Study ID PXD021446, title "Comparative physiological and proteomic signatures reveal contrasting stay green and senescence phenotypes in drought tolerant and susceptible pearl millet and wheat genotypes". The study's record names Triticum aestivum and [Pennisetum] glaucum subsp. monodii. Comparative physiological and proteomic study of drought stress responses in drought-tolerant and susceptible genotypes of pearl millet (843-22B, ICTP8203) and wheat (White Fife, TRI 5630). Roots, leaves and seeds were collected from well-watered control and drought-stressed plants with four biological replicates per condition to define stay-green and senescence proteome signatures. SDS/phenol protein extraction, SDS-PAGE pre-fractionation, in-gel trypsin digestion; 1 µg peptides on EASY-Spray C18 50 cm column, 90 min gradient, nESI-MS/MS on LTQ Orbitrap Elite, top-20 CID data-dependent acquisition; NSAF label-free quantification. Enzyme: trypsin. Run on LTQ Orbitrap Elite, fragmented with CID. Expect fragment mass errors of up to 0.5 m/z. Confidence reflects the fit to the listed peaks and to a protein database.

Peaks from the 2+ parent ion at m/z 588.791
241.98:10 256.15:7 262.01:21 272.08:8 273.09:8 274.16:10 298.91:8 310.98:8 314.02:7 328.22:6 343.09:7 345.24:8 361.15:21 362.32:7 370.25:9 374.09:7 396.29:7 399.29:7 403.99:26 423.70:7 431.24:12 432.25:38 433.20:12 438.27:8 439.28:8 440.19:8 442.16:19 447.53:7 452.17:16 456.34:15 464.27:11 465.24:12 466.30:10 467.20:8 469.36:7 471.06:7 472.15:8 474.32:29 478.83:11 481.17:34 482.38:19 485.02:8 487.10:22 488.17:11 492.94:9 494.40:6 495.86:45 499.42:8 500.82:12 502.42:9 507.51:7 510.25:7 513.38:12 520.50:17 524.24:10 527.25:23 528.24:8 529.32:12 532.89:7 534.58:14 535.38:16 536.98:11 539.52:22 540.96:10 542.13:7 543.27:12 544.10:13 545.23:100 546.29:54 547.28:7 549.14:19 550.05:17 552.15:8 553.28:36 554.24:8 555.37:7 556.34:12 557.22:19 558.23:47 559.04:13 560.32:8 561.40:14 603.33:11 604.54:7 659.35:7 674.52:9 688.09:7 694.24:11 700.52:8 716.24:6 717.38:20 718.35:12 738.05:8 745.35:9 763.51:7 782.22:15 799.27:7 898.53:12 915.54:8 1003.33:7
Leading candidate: GESWNK[+43.0058]AVSR
Probability: 90%
Formula: C49H77N17O17
Theoretical neutral mass: 1175.5683 Da
Share of listed intensity explained: 20%
Cleavages seen: 8 of 9
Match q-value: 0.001
Neutral mass: 1175.567 Da
Fragment assignments: {"256.15": "b3-H2O", "262.01": "y2", "274.16": "b3", "343.09": "y3-H2O", "361.15": "y3", "362.32": "y3 13C", "432.25": "y4", "433.20": "y4 13C", "442.16": "b4-H2O", "495.86": "y8^2", "557.22": "b5-NH3", "560.32": "y9^2", "603.33": "y5", "717.38": "y6", "718.35": "y6 13C", "745.35": "b6", "799.27": "b7-NH3", "915.54": "b8"}